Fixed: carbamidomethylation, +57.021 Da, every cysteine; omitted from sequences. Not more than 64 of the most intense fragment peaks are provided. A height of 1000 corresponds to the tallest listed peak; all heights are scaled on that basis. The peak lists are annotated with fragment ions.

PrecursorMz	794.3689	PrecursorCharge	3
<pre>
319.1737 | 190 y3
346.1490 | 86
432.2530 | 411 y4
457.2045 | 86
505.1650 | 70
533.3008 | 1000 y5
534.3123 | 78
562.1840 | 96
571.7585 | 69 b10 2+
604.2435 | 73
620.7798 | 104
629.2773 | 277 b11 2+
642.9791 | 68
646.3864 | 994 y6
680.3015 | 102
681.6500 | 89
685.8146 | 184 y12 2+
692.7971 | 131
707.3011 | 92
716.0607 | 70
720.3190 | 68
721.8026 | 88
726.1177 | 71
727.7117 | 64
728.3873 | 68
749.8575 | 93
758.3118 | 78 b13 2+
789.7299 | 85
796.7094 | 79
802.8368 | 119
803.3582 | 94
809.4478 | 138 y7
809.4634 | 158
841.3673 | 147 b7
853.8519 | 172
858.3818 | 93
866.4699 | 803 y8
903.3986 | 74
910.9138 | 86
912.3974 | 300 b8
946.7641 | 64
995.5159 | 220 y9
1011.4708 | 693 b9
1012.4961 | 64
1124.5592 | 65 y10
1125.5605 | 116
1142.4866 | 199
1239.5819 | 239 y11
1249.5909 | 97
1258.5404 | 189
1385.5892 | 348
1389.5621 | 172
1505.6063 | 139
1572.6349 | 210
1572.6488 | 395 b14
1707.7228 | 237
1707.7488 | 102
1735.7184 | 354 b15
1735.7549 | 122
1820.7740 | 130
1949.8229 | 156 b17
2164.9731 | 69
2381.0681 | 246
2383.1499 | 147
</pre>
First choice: WMHTGDLAVMDEEGYITISGR
Confidence: 99%
Also possible: none
Molecular formula: C103H157N27O34S2 | Calculated mass: 2380.0828 Da | Error: +0.9 ppm | Explained intensity: 56% | Bonds covered: 12 of 20 | Stretches of unproven order: W1-L7, S19-R21

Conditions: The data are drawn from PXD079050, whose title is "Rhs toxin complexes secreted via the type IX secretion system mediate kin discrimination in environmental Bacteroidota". Source organism: Chryseobacterium nematophagum. Conditions of this sample: material: culture supernatant (secreted proteins); time: overnight culture; extract: TCA precipitation. Cleaved with trypsin. Analysis was carried out on timsTOF HT.